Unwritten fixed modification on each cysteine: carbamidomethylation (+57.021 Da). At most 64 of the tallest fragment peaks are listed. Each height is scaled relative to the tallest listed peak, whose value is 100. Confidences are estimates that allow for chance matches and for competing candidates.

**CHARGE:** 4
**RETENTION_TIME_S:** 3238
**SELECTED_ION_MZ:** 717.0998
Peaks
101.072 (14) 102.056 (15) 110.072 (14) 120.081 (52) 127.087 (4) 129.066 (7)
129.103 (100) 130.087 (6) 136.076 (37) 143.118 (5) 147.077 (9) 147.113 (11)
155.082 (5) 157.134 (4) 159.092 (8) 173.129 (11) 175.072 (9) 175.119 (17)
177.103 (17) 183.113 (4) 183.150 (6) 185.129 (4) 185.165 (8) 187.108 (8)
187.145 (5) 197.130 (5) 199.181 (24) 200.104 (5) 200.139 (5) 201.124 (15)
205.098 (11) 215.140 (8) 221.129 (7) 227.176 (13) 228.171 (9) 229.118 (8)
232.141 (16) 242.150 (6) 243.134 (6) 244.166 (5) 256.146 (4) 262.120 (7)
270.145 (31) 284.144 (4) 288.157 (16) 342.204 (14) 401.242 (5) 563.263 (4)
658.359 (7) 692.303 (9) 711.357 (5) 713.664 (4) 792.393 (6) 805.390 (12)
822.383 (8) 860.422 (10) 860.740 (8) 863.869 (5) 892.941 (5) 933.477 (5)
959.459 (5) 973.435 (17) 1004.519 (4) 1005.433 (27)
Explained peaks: b3-H2O+ 270.145, y16++ 1005.433, y1+ 175.119, y16-CH4SO++ 973.435, b3+ 288.157, immonium E 102.056, internal-LLD 342.204, y6+ 805.390, a2+ 147.077, y5+ 692.303, b2+ 175.072, immonium W 159.092, y20+++ 822.383, y7+ 933.477, y14++ 863.869, b4+ 401.242, y4+ 563.263, y8+ 1004.519
Plausible peptides: {"SSILLDVKPWDDETDM[+15.9949]AKLEECVR": "strong"}
PTMs: oxidation on M16; Theoretical neutral mass: 2864.3572 Da; Error: +4.5 ppm; Share of listed intensity explained: 29%; Bonds covered: 11 of 23; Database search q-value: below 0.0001; From protein: Elongation factor 1-beta (EEF1B2, P24534); Location: 140-163; Precursor neutral mass: 2864.370 Da

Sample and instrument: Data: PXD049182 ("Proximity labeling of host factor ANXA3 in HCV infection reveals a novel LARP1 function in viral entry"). Conditions of this sample: organism: Homo sapiens; hepatitis C virus; strain: Huh7.5; material: cell lysate streptavidin pull-down; extract: biotinylated proteins, streptavidin enrichment, in-gel trypsin digest. The peptides come from proteins digested with trypsin. Setup: Q Exactive, HCD.